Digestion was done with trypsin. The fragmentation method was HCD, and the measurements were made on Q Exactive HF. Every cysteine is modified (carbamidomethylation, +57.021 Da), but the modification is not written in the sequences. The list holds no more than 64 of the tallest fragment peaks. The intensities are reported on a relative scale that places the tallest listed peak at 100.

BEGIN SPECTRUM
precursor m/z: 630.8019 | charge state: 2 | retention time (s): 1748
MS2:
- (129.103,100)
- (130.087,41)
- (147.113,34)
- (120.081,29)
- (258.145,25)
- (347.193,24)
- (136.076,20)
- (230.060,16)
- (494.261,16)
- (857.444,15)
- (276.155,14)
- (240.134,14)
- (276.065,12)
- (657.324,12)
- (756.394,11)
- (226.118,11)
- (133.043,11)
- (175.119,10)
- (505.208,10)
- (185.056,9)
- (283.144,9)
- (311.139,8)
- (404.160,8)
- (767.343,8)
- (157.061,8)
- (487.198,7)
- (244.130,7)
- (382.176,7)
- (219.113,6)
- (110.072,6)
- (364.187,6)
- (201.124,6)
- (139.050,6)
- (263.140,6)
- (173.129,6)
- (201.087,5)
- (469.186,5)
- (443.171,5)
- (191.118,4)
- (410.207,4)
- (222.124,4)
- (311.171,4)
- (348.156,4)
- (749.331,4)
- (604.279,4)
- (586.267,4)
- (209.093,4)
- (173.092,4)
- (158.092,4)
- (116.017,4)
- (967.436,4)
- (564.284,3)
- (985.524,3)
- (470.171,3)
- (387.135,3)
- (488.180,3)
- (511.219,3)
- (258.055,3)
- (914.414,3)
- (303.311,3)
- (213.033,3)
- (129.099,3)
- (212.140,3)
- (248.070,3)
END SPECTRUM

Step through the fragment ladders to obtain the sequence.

Charge 2+ and m/z 630.8019 put the neutral mass of the precursor at 1259.589 Da.

The y series is read from the C-terminus and starts from water plus a proton (19.018):
y1 147.113: +128.095 = K
y2 276.155: +129.042 = E
y3 347.193: +71.038 = A
y4 494.261: +147.068 = F
y5 657.324: +163.063 = Y
y6 756.394: +99.070 = V
y7 857.444: +101.050 = T
Step from the last y ion to MH+: 403.15 = an unresolved gap

b series from the N-terminal end, starting value H+ (1.007):
b2 276.065: +275.058 = perhaps C(+57.02) + D (order unknown)
b3 404.160: +128.095 = K
b4 505.208: +101.048 = T
b5 604.279: +99.071 = V
b6 767.343: +163.064 = Y
b7 914.414: +147.071 = F
Mass difference, last b ion to MH+ minus H2O: 328.17 = an unresolved gap

These steps get as far as [275.058]KTVYFAEK, leaving the gaps open.

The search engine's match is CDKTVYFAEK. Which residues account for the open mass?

Gap 275.058 -> C(cam)D (275.058)
Whole peptide: calculated 1259.586 Da, measured 1259.589.

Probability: 99%
Peak identities: 120.081 -> Imm-F, 129.103 -> y1-H2O, 130.087 -> y1-NH3, 133.043 -> a1, 136.076 -> Imm-Y, 147.113 -> y1, 173.092 -> internal AE-CO, 173.129 -> internal TV-CO, 191.118 -> internal FA-CO, 201.087 -> internal AE, 201.124 -> internal TV, 219.113 -> internal FA, 244.130 -> internal DK, 248.070 -> a2, 258.055 -> b2-H2O, 258.145 -> y2-H2O, 263.140 -> internal VY, 276.065 -> b2, 276.155 -> y2, 283.144 -> internal YF-CO, 311.139 -> internal YF, 347.193 -> y3, 348.156 -> internal FAE, 364.187 -> internal TVY, 382.176 -> internal YFA, 387.135 -> b3-NH3, 404.160 -> b3, 410.207 -> internal VYF, 487.198 -> b4-H2O, 488.180 -> b4-NH3, 494.261 -> y4, 505.208 -> b4, 511.219 -> internal YFAE, 586.267 -> b5-H2O, 604.279 -> b5, 657.324 -> y5, 749.331 -> b6-H2O, 756.394 -> y6, 767.343 -> b6, 857.444 -> y7, 914.414 -> b7, 967.436 -> b8-H2O